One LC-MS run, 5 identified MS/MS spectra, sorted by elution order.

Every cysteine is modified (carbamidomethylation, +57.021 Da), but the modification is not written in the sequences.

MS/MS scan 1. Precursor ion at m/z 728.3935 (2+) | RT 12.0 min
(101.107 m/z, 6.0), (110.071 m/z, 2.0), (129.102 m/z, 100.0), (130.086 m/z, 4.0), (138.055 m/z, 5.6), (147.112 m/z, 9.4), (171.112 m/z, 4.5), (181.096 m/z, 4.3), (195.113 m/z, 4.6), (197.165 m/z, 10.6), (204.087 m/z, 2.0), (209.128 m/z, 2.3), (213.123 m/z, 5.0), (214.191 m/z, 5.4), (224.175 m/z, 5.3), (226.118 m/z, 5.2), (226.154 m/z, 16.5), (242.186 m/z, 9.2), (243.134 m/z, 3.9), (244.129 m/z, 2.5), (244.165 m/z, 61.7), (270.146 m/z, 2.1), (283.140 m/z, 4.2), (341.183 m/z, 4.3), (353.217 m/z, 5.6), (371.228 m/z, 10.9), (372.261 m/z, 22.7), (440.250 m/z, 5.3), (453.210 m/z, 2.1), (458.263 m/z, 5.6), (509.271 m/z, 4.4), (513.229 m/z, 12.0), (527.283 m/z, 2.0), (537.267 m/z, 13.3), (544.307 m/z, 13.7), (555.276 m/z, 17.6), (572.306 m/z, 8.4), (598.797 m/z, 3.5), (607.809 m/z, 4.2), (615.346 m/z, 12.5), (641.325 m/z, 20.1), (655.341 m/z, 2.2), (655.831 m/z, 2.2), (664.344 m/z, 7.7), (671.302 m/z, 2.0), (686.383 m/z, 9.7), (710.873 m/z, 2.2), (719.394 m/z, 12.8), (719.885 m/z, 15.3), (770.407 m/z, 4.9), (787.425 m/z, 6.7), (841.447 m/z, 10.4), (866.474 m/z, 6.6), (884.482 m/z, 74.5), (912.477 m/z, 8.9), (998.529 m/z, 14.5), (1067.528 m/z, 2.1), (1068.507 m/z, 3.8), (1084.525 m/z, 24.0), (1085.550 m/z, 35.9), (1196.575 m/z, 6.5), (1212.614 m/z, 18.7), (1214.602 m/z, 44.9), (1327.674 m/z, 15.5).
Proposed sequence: KIESNPTAAGDKPK (99%)
Explained intensity: 87%
Fragment ions: 101.107 (a1) | 129.102 (y1-H2O) | 130.086 (y1-NH3) | 147.112 (y1) | 214.191 (a2) | 224.175 (b2-H2O) | 226.154 (y2-H2O) | 242.186 (b2) | 243.134 (IE internal) | 244.129 (DK internal) | 244.165 (y2) | 270.146 (PTA internal) | 341.183 (DKP internal) | 353.217 (b3-H2O) | 371.228 (b3) | 372.261 (y3) | 440.250 (b4-H2O) | 458.263 (b4) | 513.229 (PTAAGD internal) | 527.283 (y5-NH3) | 544.307 (y5) | 555.276 (b5-NH3) | 572.306 (b5) | 598.797 (y12-H2O^2+) | 607.809 (y12^2+) | 615.346 (y6) | 655.341 (b13^2+) | 655.831 (y13-NH3^2+) | 664.344 (y13^2+) | 686.383 (y7) | 719.394 (p-H2O^2+) | 719.885 (p-NH3^2+) | 770.407 (b7) | 787.425 (y8) | 841.447 (b8) | 866.474 (y9-H2O) | 884.482 (y9) | 912.477 (b9) | 998.529 (y10) | 1084.525 (b11) | 1085.550 (y11) | 1196.575 (y12-H2O) | 1212.614 (b12) | 1214.602 (y12) | 1327.674 (y13)

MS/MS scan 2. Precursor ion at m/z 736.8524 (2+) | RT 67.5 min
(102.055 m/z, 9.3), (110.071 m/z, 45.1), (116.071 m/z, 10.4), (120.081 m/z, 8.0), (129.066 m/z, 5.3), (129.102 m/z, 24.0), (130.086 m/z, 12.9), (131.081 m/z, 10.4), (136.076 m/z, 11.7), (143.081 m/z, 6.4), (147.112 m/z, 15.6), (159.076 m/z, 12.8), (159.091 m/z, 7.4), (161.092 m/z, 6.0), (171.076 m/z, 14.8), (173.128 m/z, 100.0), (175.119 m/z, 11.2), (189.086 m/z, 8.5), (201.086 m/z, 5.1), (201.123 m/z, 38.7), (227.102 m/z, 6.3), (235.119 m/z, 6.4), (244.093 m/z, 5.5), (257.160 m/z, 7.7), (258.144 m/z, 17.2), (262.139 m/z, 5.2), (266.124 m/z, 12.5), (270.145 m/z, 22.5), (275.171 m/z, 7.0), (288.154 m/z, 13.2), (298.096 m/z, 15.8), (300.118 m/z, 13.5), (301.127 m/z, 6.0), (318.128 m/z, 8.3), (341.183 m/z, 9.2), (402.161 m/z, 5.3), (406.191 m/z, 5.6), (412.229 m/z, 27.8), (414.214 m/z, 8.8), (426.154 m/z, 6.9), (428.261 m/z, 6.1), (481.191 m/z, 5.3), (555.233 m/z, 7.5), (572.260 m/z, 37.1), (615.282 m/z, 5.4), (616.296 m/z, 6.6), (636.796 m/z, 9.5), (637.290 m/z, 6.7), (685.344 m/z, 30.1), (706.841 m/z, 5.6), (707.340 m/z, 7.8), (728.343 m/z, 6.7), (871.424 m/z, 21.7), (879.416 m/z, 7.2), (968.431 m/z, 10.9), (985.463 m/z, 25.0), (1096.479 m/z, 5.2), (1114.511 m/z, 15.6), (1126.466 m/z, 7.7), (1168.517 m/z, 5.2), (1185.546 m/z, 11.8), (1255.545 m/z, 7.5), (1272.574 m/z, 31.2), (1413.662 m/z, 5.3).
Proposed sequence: SLSAENWLCHQK (99%)
Explained intensity: 77%
Fragment ions: 102.055 (imm(E)) | 110.071 (imm(H)) | 129.102 (y1-H2O) | 130.086 (y1-NH3) | 131.081 (SA-CO internal) | 147.112 (y1) | 159.076 (SA internal) | 159.091 (imm(W)) | 173.128 (a2) | 201.086 (AE internal) | 201.123 (b2) | 244.093 (EN internal) | 257.160 (y2-H2O) | 258.144 (y2-NH3) | 266.124 (HQ internal) | 270.145 (b3-H2O) | 275.171 (y2) | 288.154 (b3) | 298.096 (CH internal) | 301.127 (NW internal) | 341.183 (b4-H2O) | 402.161 (SAEN internal) | 412.229 (y3) | 414.214 (NWL internal) | 426.154 (CHQ internal) | 555.233 (y4-NH3) | 572.260 (y4) | 636.796 (y10^2+) | 685.344 (y5) | 728.343 (p-NH3^2+) | 871.424 (y6) | 968.431 (y7-NH3) | 985.463 (y7) | 1114.511 (y8) | 1168.517 (y9-NH3) | 1185.546 (y9) | 1255.545 (y10-NH3) | 1272.574 (y10)

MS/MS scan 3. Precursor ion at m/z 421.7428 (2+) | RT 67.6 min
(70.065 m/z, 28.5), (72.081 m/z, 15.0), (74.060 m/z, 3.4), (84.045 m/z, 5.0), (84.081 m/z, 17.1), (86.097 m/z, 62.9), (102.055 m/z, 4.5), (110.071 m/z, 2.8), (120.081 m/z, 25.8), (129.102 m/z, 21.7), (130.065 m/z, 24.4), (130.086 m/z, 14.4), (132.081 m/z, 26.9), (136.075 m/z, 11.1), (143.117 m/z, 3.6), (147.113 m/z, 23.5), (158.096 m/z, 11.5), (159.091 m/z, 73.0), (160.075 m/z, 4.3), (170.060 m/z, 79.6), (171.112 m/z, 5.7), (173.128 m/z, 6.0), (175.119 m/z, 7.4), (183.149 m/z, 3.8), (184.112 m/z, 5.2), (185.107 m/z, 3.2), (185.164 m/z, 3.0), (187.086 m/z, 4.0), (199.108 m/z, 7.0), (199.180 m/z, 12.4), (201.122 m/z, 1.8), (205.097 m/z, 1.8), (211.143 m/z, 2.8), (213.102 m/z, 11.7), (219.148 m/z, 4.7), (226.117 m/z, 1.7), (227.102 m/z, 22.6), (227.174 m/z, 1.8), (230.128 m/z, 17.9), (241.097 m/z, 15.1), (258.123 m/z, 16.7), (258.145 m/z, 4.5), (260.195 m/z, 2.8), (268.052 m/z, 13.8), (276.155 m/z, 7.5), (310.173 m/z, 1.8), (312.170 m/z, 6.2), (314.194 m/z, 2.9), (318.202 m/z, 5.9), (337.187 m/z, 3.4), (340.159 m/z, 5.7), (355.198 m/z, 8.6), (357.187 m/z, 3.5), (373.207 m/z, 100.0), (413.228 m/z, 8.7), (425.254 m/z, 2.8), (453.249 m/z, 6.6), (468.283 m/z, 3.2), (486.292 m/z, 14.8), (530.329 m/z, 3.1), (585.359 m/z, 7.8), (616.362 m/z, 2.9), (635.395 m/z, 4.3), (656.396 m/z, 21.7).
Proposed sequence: WAVLPEK (99%)
Explained intensity: 61%
Fragment ions: 70.065 (imm(P)) | 72.081 (imm(V)) | 84.045 (imm(E-H2O)) | 84.081 (imm(K-NH3)) | 86.097 (imm(L/I)) | 102.055 (imm(E)) | 129.102 (y1-H2O) | 130.086 (y1-NH3) | 143.117 (AV-CO internal) | 147.113 (y1) | 159.091 (imm(W)) | 171.112 (AV internal) | 183.149 (LP-CO internal) | 199.108 (PE-CO internal) | 211.143 (LP internal) | 227.102 (PE internal) | 230.128 (a2) | 258.123 (b2) | 258.145 (y2-H2O) | 276.155 (y2) | 355.198 (y3-H2O) | 357.187 (b3) | 373.207 (y3) | 413.228 (p-NH3^2+) | 468.283 (y4-H2O) | 486.292 (y4) | 585.359 (y5) | 656.396 (y6)

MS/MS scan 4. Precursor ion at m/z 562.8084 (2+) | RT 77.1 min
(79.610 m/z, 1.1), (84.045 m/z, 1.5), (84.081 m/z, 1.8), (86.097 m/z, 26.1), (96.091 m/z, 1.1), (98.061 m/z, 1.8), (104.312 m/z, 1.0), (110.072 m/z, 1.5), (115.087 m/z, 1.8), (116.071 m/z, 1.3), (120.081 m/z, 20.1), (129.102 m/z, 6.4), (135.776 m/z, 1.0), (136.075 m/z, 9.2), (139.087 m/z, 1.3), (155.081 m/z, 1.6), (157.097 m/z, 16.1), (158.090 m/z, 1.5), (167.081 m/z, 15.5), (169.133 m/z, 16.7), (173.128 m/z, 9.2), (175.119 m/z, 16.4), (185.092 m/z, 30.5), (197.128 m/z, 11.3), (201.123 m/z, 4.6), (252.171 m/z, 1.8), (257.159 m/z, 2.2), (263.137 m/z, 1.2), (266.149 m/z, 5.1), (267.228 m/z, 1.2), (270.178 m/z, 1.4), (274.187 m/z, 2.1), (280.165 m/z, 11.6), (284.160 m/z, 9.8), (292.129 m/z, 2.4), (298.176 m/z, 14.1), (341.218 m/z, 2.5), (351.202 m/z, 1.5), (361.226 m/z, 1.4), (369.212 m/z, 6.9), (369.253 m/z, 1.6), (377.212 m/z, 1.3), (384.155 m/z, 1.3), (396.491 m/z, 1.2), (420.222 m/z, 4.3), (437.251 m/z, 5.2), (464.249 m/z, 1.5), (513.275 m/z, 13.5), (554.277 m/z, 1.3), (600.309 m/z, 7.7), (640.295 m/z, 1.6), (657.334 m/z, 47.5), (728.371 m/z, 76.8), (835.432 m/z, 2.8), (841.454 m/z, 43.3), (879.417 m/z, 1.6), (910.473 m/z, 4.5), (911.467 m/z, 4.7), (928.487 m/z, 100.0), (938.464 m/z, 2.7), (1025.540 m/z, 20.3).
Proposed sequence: VPSLAGYYVR (99%)
Explained intensity: 89%
Fragment ions: 86.097 (imm(L/I)) | 136.075 (imm(Y)) | 157.097 (PS-CO internal) | 158.090 (y1-NH3) | 167.081 (PS-H2O internal) | 169.133 (a2) | 173.128 (SL-CO internal) | 175.119 (y1) | 185.092 (PS internal) | 197.128 (b2) | 201.123 (SL internal) | 257.159 (y2-NH3) | 263.137 (YV internal) | 266.149 (b3-H2O) | 274.187 (y2) | 280.165 (PSL-H2O internal) | 284.160 (b3) | 292.129 (AGY internal) | 298.176 (PSL internal) | 369.212 (PSLA internal) | 384.155 (GYY internal) | 420.222 (y3-NH3) | 437.251 (y3) | 513.275 (y9^2+) | 600.309 (y4) | 657.334 (y5) | 728.371 (y6) | 841.454 (y7) | 910.473 (y8-H2O) | 911.467 (y8-NH3) | 928.487 (y8) | 1025.540 (y9)

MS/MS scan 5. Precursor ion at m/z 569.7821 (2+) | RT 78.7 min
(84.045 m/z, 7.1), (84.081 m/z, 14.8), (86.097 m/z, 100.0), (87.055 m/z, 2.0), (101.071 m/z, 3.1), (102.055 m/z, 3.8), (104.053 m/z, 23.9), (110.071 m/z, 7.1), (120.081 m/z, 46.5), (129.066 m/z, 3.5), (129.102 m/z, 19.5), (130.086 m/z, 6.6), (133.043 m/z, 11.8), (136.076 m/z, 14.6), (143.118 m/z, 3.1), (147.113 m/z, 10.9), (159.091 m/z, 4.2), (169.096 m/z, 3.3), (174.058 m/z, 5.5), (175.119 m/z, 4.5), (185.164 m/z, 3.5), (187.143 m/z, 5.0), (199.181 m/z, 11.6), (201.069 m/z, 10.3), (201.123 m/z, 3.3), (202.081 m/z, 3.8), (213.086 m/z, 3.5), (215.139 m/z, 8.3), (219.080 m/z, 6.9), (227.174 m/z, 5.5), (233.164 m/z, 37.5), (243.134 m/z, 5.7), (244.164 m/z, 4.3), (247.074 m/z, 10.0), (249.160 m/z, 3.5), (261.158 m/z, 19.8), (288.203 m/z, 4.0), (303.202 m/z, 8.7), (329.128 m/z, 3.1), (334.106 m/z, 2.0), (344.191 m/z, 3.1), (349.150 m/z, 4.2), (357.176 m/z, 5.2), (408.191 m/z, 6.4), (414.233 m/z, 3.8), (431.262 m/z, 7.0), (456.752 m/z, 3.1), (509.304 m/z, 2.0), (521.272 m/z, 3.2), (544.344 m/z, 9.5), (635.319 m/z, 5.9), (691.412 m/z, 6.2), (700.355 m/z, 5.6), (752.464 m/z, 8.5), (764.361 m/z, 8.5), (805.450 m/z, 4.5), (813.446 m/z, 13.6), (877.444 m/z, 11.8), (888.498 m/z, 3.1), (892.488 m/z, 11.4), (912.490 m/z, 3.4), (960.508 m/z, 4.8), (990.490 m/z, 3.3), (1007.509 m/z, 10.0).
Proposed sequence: MDSNFLQGVK (99%)
Explained intensity: 63%
Fragment ions: 84.045 (imm(Q-NH3)) | 84.081 (imm(K-NH3)) | 86.097 (imm(L/I)) | 87.055 (imm(N)) | 101.071 (imm(Q)) | 104.053 (imm(M)) | 120.081 (imm(F)) | 129.102 (y1-H2O) | 130.086 (y1-NH3) | 147.113 (y1) | 202.081 (SN internal) | 219.080 (a2) | 233.164 (FL-CO internal) | 247.074 (b2) | 261.158 (FL internal) | 303.202 (y3) | 334.106 (b3) | 349.150 (SNF internal) | 414.233 (y4-NH3) | 431.262 (y4) | 544.344 (y5) | 691.412 (y6) | 805.450 (y7) | 892.488 (y8) | 990.490 (y9-NH3) | 1007.509 (y9)

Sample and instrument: The sample material stems from Mytilus edulis. Sample conditions: material: digestive gland mitochondria; extract: phosphoprotein enrichment; treatment: hypoxia-reoxygenation (10 min anoxia, 15 min reoxygenation). enzyme=trypsin. These spectra were measured on Q Exactive.